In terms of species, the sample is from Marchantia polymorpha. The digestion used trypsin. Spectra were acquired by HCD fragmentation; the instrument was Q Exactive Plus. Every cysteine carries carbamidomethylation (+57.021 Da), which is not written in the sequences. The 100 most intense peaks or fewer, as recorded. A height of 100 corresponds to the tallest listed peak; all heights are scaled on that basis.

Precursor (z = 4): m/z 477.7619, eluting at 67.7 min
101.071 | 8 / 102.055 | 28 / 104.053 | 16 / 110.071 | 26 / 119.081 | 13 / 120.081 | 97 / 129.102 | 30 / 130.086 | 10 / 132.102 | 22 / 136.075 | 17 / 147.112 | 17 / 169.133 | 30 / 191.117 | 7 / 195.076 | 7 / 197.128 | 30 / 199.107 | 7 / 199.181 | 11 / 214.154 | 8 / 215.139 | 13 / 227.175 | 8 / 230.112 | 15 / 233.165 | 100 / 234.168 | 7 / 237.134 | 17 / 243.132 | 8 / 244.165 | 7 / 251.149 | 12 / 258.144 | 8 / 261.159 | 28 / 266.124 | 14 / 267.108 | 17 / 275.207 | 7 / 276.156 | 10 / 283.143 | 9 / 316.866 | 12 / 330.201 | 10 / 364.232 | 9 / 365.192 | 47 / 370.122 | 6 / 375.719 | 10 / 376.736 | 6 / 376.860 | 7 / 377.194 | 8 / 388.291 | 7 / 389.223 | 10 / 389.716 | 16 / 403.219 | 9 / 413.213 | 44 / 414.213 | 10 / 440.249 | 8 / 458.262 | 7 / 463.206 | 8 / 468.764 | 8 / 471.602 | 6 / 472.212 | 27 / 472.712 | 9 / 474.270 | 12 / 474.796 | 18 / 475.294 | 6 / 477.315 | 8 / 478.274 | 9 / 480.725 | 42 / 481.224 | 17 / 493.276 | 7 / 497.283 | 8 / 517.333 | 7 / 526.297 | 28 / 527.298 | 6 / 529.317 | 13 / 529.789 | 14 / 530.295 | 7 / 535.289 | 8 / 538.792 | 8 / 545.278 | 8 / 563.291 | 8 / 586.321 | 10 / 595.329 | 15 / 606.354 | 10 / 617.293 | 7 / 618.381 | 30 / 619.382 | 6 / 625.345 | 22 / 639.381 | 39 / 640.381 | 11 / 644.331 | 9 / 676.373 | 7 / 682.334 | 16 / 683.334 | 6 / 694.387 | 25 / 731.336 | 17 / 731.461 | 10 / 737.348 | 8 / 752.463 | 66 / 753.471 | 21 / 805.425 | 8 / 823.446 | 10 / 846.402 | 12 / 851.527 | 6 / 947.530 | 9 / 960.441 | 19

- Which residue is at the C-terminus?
  K = lysine.

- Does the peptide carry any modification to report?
  No, none to report.

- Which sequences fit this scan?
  {"TQKVEMENPVILIHEK": "99%"}

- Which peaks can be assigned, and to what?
  m/z 147.112: y1 +K
m/z 276.156: y2 +E
m/z 413.213: y3 +H
m/z 526.297: y4 +I
m/z 639.381: y5 +L
m/z 752.463: y6 +I
m/z 376.736: y6^2+
m/z 851.527: y7 +V
m/z 474.796: y8^2+ +P
m/z 316.866: y8^3+
m/z 230.112: b2 +TQ
m/z 586.321: b5 +KVE
m/z 846.402: b7 +ME
m/z 960.441: b8 +N
m/z 480.725: b8^2+
m/z 129.102: y1-H2O
m/z 130.086: y1-NH3
m/z 258.144: y2-H2O
m/z 440.249: b4-NH3
m/z 472.212: b8-NH3^2+
m/z 364.232: internal LIH
m/z 477.315: internal ILIH
m/z 493.276: internal LIHE
m/z 101.071: Q immonium
m/z 102.055: E immonium
m/z 104.053: M immonium
m/z 110.071: H immonium
m/z 414.213: y3 isotope
m/z 472.712: b8-NH3^2+ isotope
m/z 475.294: y8^2+ isotope
m/z 481.224: b8^2+ isotope
m/z 527.298: y4 isotope
m/z 640.381: y5 isotope
m/z 753.471: y6 isotope

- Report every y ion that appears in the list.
  y1, y2, y3, y4, y5, y6, y7 and y8.